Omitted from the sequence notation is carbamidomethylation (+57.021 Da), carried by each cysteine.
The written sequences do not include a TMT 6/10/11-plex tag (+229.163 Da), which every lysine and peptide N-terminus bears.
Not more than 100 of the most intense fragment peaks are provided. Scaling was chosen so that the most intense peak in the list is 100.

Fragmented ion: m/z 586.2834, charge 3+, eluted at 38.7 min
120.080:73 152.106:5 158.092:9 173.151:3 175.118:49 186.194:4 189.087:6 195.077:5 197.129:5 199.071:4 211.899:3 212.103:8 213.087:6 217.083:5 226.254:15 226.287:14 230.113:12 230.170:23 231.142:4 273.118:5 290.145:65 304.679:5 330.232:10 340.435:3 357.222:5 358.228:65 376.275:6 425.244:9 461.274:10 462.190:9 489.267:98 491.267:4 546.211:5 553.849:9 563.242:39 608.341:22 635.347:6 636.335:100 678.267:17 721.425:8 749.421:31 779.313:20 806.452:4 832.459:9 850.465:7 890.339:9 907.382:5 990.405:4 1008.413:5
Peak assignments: 636.335 b3 | 489.267 b2 | 120.080 immonium F | 290.145 y2 | 358.228 b1 | 175.118 y1 | 563.242 y5 | 749.421 b4 | 230.170 tag ion | 608.341 a3 | 779.313 y7 | 678.267 y6 | 230.113 internal TQ | 330.232 a1 | 461.274 a2 | 832.459 b5-H2O | 462.190 y4 | 158.092 y1-NH3 | 890.339 y8-NH3 | 721.425 a4 | 212.103 internal TQ-H2O | 850.465 b5 | 189.087 internal TD-CO | 217.083 internal TD | 907.382 y8 | 546.211 y5-NH3 | 273.118 y2-NH3 | 1008.413 y9 | 990.405 y9-H2O | 199.071 internal TD-H2O
Peptide matches:
  QMFLTQTDTGDDR [near certain]
PTMs: only the fixed ones | Formula: C70[13C]4H118N19[15N]O27S | Theoretical neutral mass: 1755.8301 Da | Error: -1.0 ppm | Matched intensity: 86% | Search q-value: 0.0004 | Protein match: DNA-dependent protein kinase catalytic subunit (PRKDC, P78527) | Organism: Homo sapiens | Stretches of unproven order: G10-D11

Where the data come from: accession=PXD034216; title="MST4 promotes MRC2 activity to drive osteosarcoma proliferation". Sampled organism(s): Homo sapiens. Sample details: strain: SaOS-2; material: osteosarcoma cells; tmt mix: MST4 overexpression and empty vector control, three replicates each. The proteins underwent trypsin digestion. For these measurements the instrument was Orbitrap Fusion and fragmentation was done by HCD.